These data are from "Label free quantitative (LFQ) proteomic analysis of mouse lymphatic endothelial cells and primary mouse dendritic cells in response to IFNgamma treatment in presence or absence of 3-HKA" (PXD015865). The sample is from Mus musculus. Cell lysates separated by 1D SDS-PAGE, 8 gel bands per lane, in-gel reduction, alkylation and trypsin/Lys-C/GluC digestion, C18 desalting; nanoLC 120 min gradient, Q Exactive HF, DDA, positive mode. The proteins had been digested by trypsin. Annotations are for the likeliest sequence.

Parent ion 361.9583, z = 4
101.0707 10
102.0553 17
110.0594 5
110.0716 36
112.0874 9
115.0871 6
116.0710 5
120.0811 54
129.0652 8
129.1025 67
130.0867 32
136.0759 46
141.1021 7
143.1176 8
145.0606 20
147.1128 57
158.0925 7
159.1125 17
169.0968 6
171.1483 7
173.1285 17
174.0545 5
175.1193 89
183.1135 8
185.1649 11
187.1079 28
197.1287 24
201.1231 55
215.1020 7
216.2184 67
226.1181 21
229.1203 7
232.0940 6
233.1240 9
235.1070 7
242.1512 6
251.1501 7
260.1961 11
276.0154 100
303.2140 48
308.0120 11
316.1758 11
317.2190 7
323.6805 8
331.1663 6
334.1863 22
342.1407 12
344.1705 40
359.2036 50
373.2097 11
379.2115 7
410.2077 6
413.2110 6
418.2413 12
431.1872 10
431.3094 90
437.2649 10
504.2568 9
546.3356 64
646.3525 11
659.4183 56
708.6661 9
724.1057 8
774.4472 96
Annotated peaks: 147.1128 = y1, 303.2140 = y2, 431.3094 = y3, 546.3356 = y4, 659.4183 = y5, 774.4472 = y6, 437.2649 = y7++, 187.1079 = b2, 129.1025 = y1-H2O, 130.0867 = y1-NH3, 379.2115 = y6-NH3++, 169.0968 = b2-H2O, 226.1181 = b3-H2O, 159.1125 = a2, 232.0940 = internal-SGS, 101.0707 = imm Q, 112.0874 = imm R-NH3
Interpretation: VSGSQIVDIDKRK
How sure: near certain
Other contenders: none
Modified residues: none; Calculated mass: 1443.8045 Da; Share of listed intensity explained: 41%; Bond coverage: 8 of 12; Order not fixed by the main ion series: V1-S2, G3-I6